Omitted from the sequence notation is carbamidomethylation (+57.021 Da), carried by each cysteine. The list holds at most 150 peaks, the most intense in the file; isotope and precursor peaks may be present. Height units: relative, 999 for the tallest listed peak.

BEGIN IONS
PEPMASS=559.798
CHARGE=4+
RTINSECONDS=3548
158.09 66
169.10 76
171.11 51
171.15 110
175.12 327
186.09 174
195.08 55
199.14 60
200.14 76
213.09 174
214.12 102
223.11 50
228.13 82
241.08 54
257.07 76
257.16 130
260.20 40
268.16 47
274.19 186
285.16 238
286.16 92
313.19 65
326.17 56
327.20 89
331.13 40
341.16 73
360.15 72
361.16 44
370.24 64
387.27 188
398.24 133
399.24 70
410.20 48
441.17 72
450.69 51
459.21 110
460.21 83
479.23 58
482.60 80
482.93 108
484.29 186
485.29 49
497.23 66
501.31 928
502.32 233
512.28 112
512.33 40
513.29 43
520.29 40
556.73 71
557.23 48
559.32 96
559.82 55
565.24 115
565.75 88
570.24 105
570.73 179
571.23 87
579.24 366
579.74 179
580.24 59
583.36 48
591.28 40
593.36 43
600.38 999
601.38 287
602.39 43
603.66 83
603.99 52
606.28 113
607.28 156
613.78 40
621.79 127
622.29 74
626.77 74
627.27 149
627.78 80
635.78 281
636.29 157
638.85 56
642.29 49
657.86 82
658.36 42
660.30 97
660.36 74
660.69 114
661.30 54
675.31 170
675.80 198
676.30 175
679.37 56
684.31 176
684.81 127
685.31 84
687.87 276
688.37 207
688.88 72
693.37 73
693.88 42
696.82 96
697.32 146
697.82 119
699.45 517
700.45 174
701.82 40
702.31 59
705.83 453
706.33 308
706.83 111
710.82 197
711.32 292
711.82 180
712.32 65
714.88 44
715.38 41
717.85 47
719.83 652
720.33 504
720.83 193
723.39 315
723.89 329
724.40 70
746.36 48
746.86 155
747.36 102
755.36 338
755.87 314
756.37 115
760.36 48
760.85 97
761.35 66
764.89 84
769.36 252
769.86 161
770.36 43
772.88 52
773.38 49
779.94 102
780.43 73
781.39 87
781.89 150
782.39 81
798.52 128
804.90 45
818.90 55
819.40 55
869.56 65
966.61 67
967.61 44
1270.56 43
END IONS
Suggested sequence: QEGLSYLAGAELPAVVVNIVR and a calcium ion in place of two protons (+37.947 Da), position not fixed by the fragments
P(correct): 0.90
Source protein: Pyruvate flavodoxin/ferredoxin oxidoreductase domain protein (Cthe_0866, A3DDS1)
Location: 81-101
Organism: Acetivibrio thermocellus
Precursor neutral mass: 2235.163 Da
Interpreted peaks: 600.38 [y(5)]; 501.31 [y(4)]; 699.45 [y(6)]; 723.89 [y(14)++ 13C]; 175.12 [y(1)]; 723.39 [y(14)++]; 601.38 [y(5) 13C]; 687.87 [y(13)++]; 502.32 [y(4) 13C]; 688.37 [y(13)++ 13C]; 387.27 [y(3)]; 484.29 [y(4)-NH3]; 274.19 [y(2)]; 700.45 [y(6) 13C]; 257.16 [y(2)-NH3]; 798.52 [y(7)]; 779.94 [y(15)++]; 660.30 [b(6)-H2O]; 327.20 [int VNI]; 780.43 [y(15)++ 13C]; 688.88 [y(13)++ 13C2]; 724.40 [y(14)++ 13C2]; 966.61 [y(9)]; 158.09 [y(1)-NH3]; 497.23 [b(5)-H2O]; 869.56 [y(8)]; 313.19 [int VVN]; 370.24 [y(3)-NH3]; 679.37 [y(13)-NH3++]; 661.30 [b(6)-H2O 13C]; 241.08 [b(2)-NH3]; 485.29 [y(4)-NH3 13C]; 583.36 [y(5)-NH3]; 410.20 [b(4)-H2O]; 268.16 [int PAV]; 967.61 [y(9) 13C]; 714.88 [y(14)-NH3++]; 602.39 [y(5) 13C2]; 1270.56 [b(12)]; 715.38 [y(14)-NH3++ 13C]

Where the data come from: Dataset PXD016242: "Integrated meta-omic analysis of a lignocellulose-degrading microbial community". Conditions of this sample: organism: SEM1b microbial consortium (Ruminiclostridium thermocellum, Coprothermobacter proteolyticus, Methanothermobacter thermautotrophicus and others); material: cells from culture; medium: spruce cellulose medium; time: 13 h. Protease for the digest: trypsin. The instrument in this experiment was Q Exactive; ions were fragmented by HCD.